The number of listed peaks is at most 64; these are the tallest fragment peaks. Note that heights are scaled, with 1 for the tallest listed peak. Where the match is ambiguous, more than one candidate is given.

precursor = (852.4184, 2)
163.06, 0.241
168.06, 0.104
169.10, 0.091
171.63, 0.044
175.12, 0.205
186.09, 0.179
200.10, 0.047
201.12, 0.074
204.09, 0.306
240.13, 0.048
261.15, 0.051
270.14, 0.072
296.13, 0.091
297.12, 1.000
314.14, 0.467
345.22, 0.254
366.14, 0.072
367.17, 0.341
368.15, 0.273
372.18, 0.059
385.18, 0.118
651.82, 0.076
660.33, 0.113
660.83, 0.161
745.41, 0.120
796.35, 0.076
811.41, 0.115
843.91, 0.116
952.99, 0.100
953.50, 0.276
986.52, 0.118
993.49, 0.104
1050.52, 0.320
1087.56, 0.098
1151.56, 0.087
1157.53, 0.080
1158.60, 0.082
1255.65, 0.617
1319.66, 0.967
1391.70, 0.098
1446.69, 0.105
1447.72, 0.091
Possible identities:
- QGQAPATGTM(ox)GTLEGLR (confidence 99%)
Molecular formula: C69H118N22O26S
Intensity explained: 75%
Cleavages seen: 9 of 16
Neutral mass: 1702.822 Da
Residues whose order the peaks leave open: Q1-G2, P5-A6, T9-M10, G11-E14, G15-L16
Ions assigned:
163.06, 0.241 <none>
168.06, 0.104 <none>
169.10, 0.091 <int. AP>
171.63, 0.044 <none>
175.12, 0.205 <y1+>
186.09, 0.179 <b2+>
200.10, 0.047 <int. QA>
201.12, 0.074 <none>
204.09, 0.306 <none>
240.13, 0.048 <int. APA>
261.15, 0.051 <none>
270.14, 0.072 <int. PAT>
296.13, 0.091 <b3-H2O+>
297.12, 1.000 <b3-NH3+>
314.14, 0.467 <b3+>
345.22, 0.254 <y3+>
366.14, 0.072 <none>
367.17, 0.341 <b4-H2O+>
368.15, 0.273 <b4-NH3+>
372.18, 0.059 <none>
385.18, 0.118 <b4+>
651.82, 0.076 <y13-NH3++>
660.33, 0.113 <y13++>
660.83, 0.161 <y13++ isotope>
745.41, 0.120 <y7+>
796.35, 0.076 <none>
811.41, 0.115 <none>
843.91, 0.116 <precursor-NH3++>
952.99, 0.100 <none>
953.50, 0.276 <none>
986.52, 0.118 <y10-CH4SO+>
993.49, 0.104 <y9+>
1050.52, 0.320 <y10+>
1087.56, 0.098 <none>
1151.56, 0.087 <y11+>
1157.53, 0.080 <none>
1158.60, 0.082 <y12-CH4SO+>
1255.65, 0.617 <y13-CH4SO+>
1319.66, 0.967 <y13+>
1391.70, 0.098 <none>
1446.69, 0.105 <none>
1447.72, 0.091 <none>

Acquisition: Digestion enzyme: trypsin. Instrument of acquisition: Q Exactive.